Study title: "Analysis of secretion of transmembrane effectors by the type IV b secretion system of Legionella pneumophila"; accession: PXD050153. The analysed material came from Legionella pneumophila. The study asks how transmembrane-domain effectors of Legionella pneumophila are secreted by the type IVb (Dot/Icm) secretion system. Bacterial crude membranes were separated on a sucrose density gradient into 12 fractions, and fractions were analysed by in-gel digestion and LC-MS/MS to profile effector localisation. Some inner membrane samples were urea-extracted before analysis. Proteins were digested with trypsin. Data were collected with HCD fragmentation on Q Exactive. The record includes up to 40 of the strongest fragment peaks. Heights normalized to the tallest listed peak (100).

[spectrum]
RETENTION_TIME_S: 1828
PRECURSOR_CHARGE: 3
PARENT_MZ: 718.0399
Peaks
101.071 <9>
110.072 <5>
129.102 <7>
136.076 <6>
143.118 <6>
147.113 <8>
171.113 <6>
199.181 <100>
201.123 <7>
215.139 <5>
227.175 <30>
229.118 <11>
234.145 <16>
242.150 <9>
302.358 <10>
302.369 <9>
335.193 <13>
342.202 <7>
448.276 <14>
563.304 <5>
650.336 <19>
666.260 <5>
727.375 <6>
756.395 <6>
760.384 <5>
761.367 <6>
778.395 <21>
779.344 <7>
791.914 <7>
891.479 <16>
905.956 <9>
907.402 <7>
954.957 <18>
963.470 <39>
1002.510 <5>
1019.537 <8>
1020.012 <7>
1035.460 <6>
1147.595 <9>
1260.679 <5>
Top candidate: LLDNNANHLQQIQSDLTSK [99%]
Mods: none; Formula: C90H150N28O33; Monoisotopic mass: 2151.0920 Da; Precursor error: +2.7 ppm; Matched intensity: 86%
Ions assigned: y(1)+ = 147.113, y(2)+ = 234.145, y(3)+ = 335.193, y(4)+ = 448.276, y(5)+ = 563.304, y(6)+ = 650.336, y(7)+ = 778.395, y(8)+ = 891.479, y(9)+ = 1019.537, y(10)+ = 1147.595, y(11)+ = 1260.679, y(13)++ = 756.395, y(14)++ = 791.914, y(16)++ = 905.956, y(17)++ = 963.470, y(18)++ = 1020.012, b(2)+ = 227.175, b(3)+ = 342.202, y(1)-H2O+ = 129.102, y(7)-H2O+ = 760.384, y(7)-NH3+ = 761.367, y(9)-NH3+ = 1002.510, y(17)-NH3++ = 954.957, a(2)+ = 199.181, int. LD-CO = 201.123, int. LT = 215.139, int. LD = 229.118, int. LQ = 242.150, immonium Q = 101.071, immonium H = 110.072